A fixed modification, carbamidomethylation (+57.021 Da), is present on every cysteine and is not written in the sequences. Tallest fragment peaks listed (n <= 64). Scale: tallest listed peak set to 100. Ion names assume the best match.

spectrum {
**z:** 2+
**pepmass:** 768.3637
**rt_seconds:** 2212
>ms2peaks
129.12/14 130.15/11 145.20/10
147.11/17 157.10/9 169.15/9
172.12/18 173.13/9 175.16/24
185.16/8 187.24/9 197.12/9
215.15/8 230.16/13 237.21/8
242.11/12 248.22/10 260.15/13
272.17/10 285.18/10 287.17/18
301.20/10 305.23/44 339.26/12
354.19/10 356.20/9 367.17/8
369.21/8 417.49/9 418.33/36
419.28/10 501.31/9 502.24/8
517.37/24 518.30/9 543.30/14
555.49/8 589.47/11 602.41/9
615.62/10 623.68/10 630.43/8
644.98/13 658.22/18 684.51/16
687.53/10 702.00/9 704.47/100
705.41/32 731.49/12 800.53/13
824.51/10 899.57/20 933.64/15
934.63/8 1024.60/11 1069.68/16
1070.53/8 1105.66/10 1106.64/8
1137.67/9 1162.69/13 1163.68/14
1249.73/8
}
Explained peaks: {"147.11": "y1 +K", "248.22": "y2 +T", "305.23": "y3 +G", "418.33": "y4 +I", "517.37": "y5 +V", "630.43": "y6 +I", "731.49": "y7 +T", "933.64": "y9 +SD", "1105.66": "y11 +GD", "1162.69": "y12 +G", "1249.73": "y13 +S", "172.12": "b3 +GGG", "287.17": "b4 +D", "129.12": "y1-H2O", "230.16": "y2-H2O", "356.20": "b5-H2O", "419.28": "y4 isotope", "518.30": "y5 isotope", "934.63": "y9 isotope", "1106.64": "y11 isotope"}
Proposed peptide: GGGDSGGDSDTIVIGTK
Match confidence: very strong
Elemental formula: C61H102N18O28
Calculated mass: 1534.7111 Da
Bond coverage: 12 of 16
Source protein: Glutamate binding protein (MSMEG_2727, A0QVX3)
Organism: Mycolicibacterium smegmatis
Observed mass: 1534.713 Da
Order not fixed by the main ion series: G7-D8, S9-D10

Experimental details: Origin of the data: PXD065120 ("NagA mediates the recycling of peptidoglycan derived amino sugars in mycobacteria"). Organism(s): Mycolicibacterium smegmatis. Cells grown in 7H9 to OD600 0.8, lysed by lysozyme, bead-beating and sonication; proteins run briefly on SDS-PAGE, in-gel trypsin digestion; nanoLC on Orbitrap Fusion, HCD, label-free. Conditions of this sample: material: whole cells; medium: Middlebrook 7H9; time: mid-exponential phase (OD600 0.8); genotype: wild type. The digest was prepared with trypsin. MS used: Orbitrap Fusion. Fragment masses are of low resolution, good to about 0.5 m/z.